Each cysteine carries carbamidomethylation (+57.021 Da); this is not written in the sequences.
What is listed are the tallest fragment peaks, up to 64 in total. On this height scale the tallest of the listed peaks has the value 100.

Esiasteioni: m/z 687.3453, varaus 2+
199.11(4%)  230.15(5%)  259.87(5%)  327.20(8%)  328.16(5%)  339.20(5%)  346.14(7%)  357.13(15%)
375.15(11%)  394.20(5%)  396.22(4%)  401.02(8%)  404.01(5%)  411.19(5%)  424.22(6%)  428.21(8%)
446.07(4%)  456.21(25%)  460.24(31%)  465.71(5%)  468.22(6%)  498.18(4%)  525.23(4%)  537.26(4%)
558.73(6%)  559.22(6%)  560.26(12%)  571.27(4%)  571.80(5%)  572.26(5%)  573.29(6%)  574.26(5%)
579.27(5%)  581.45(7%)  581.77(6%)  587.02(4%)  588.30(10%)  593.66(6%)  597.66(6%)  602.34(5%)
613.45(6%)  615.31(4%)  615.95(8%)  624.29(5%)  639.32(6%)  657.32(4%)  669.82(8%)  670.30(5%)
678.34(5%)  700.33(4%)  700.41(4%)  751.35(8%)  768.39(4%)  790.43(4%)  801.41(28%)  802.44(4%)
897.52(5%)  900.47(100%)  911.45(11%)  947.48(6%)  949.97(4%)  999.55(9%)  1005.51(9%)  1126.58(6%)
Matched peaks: 900.47 (y8+); 460.24 (y4+); 801.41 (y7+); 456.21 (b5-H2O+); 357.13 (b4-H2O+); 375.15 (b4+); 588.30 (y5+); 999.55 (y9+); 573.29 (b6+); 670.30 (b7-NH3+); 678.34 (parent-H2O++); 571.27 (y5-NH3+); 768.39 (b8-H2O+); 199.11 (PT internal)
ID: SEGTVVNVQPTDK
Confidence: high, 90%
Molecular formula: C57H96N16O23
Matched intensity: 47%
Bonds covered: 5 of 12
Protein: Immunoglobulin superfamily member 3 (IGSF3, F1MJ00)
Protein's organism: Bos taurus
Neutral mass: 1372.676 Da
Stretches of unproven order: S1-T4, N7-V8, P10-K13

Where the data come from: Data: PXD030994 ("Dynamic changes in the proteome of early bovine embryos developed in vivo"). Sampled organism(s): Bos taurus. Proteolysis was carried out with trypsin. MS used: timsTOF Pro.